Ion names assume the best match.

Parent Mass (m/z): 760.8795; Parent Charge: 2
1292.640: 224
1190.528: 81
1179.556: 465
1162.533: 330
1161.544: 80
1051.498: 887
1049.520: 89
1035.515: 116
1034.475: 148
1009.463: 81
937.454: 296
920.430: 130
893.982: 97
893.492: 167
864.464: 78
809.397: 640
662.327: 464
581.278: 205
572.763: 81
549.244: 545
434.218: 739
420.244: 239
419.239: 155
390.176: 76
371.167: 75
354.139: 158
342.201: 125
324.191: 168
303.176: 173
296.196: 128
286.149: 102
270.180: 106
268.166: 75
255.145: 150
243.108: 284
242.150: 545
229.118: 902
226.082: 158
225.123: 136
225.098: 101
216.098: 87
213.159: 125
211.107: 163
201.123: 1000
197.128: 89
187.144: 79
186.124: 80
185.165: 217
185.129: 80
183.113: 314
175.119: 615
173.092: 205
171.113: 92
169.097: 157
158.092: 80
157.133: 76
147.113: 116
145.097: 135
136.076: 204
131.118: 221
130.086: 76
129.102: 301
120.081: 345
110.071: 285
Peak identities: 175.119 y1, 303.176 y2, 434.218 y3, 549.244 y4, 662.327 y5, 809.397 y6, 937.454 y7, 1051.498 y8, 1179.556 y9, 1292.640 y10, 229.118 b2, 342.201 b3, 158.092 y1-17, 286.149 y2-17, 920.430 y7-17, 1034.475 y8-17, 1161.544 y9-18, 1162.533 y9-17, 581.278 y9-18^2, 211.107 b2-18, 324.191 b3-18, 201.123 a2, 185.165 VI-28 internal, 213.159 VI internal, 242.150 IQ internal, 243.108 QN internal, 371.167 QNQ internal, 390.176 NQF internal, 120.081 immonium F
Ranking: {"EVIQNQFLDMQR": "99%"}
Precursor error: -0.6 ppm; Observed mass: 1519.744 Da; Order not fixed by the main ion series: E1-V2

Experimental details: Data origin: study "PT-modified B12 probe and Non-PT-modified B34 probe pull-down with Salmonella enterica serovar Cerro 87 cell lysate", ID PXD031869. Sample source (organism): Salmonella enterica subsp. enterica serovar Cerro. Conditions of this sample: strain: Cerro 87; material: cell lysate pull-down; medium: LB; treatment: PT-modified DNA probe B12 pull-down. The protease used was trypsin. Instrument: Q Exactive.